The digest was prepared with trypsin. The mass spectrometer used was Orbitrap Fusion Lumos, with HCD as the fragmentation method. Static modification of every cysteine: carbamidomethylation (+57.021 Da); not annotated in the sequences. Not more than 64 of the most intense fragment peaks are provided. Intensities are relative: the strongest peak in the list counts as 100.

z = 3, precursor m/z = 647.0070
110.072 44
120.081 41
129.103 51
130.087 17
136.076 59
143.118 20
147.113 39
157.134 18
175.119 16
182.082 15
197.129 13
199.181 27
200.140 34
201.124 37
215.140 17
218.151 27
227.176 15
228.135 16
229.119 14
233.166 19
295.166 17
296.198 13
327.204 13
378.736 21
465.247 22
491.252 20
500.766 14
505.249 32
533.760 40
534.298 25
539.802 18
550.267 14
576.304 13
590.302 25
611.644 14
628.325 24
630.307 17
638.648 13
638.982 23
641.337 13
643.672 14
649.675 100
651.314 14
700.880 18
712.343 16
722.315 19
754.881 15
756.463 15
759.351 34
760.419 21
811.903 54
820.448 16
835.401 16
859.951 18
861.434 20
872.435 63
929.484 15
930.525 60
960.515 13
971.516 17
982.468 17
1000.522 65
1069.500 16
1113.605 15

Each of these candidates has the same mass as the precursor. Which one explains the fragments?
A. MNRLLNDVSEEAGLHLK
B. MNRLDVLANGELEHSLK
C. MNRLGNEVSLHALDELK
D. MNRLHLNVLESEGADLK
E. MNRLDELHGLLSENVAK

E, i.e. MNRLDELHGLLSENVAK. Per candidate, the matched b and y ions number 2 for A, 2 for B, 1 for C, 1 for D and 14 for E.

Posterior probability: 0.99
Fragment annotation: 110.072 = imm H, 129.103 = y1-H2O, 130.087 = y1-NH3, 147.113 = y1, 200.140 = y2-H2O, 201.124 = y2-NH3, 218.151 = y2, 505.249 = b8^2+, 533.760 = b9^2+, 534.298 = y10^2+, 590.302 = b10^2+, 630.307 = b5, 641.337 = prec-NH3^3+, 754.881 = b13^2+, 759.351 = b6, 760.419 = y7, 811.903 = b14^2+, 861.434 = b15^2+, 872.435 = b7, 930.525 = y9